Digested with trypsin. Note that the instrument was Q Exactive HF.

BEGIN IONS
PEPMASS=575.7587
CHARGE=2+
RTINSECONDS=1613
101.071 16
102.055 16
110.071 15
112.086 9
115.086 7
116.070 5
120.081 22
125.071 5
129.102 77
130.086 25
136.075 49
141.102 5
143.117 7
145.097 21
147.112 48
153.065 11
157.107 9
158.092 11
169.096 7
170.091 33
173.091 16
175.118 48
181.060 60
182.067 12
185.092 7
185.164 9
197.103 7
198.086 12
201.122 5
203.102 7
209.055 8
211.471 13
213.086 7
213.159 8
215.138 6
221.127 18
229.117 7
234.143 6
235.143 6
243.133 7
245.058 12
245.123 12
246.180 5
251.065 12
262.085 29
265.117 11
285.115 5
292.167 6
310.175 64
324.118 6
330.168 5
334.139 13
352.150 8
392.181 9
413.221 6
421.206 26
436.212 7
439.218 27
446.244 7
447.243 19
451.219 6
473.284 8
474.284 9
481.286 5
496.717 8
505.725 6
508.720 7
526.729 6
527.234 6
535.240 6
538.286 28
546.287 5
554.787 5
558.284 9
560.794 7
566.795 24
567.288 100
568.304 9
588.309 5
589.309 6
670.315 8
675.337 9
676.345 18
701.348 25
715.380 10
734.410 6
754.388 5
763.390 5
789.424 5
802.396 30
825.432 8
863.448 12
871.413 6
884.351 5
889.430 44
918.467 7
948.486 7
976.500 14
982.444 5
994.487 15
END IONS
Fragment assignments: -
Likeliest peptide: no peptide assigned